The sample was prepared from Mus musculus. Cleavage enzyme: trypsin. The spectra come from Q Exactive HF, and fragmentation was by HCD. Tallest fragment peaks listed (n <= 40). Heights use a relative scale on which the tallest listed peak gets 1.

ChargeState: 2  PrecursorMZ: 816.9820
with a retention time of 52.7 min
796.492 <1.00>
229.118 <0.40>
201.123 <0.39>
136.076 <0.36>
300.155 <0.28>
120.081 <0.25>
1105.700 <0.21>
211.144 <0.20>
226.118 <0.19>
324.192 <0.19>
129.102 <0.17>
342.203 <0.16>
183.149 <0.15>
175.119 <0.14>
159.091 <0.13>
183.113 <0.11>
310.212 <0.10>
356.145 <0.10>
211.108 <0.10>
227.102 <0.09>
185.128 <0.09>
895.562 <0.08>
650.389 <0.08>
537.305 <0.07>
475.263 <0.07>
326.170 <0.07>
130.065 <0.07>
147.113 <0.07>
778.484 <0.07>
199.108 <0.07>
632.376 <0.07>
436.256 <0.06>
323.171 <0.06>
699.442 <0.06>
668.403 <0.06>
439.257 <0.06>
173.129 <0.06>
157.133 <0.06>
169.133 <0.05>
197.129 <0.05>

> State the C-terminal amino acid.
K = lysine.

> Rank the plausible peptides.
EVLADPLVPPQLTIK
Certainty: secure

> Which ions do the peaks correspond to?
796.492 y7; 229.118 b2; 201.123 a2; 300.155 int. LAD; 1105.700 y10; 211.144 int. PL; 226.118 int. PQ; 324.192 b3-H2O; 129.102 y1-H2O; 342.203 b3; 183.149 int. PL-CO; 310.212 int. PLV; 211.108 b2-H2O; 185.128 int. LA; 895.562 y8; 650.389 int. PPQLTI; 537.305 int. PPQLT; 326.170 int. DPL; 147.113 y1; 778.484 y7-H2O; 632.376 int. PLVPPQ; 436.256 int. PPQL; 323.171 int. PPQ; 699.442 y6; 157.133 int. LA-CO; 169.133 int. VP-CO; 197.129 int. VP